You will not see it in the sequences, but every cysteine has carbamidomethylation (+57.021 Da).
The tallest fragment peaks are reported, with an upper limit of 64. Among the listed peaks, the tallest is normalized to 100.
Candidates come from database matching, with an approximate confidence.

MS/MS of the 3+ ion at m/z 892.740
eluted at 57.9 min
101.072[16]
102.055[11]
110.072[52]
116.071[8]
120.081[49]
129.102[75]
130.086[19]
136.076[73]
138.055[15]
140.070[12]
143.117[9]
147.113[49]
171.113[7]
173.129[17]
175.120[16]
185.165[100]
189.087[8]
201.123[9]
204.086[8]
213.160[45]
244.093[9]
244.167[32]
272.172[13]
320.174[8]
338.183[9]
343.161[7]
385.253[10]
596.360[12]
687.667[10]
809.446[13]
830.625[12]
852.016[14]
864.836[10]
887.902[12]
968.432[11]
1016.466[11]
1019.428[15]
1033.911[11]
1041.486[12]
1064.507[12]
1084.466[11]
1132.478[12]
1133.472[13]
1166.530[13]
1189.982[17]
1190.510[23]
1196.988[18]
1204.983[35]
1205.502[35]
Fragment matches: 147.11 [y1 +K], 244.17 [y2 +P], 1132.48 [y8], 129.10 [y1-H2O], 130.09 [y1-NH3], 1064.51 [b9-NH3], 101.07 [imm. Q], 102.06 [imm. E], 110.07 [imm. H], 136.08 [imm. Y], 1133.47 [y8 iso1]
Sequence: HEELTSQQKYSRGCYNCKYPK
P(correct): 60%
Lower-ranked matches: n/a
Observed mass: 2675.198 Da

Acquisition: organism=Homo sapiens. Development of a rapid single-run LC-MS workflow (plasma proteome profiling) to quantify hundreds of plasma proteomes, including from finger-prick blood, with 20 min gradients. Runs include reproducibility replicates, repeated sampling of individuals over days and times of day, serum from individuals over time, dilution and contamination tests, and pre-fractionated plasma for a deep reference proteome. The experiment used HCD for fragmentation.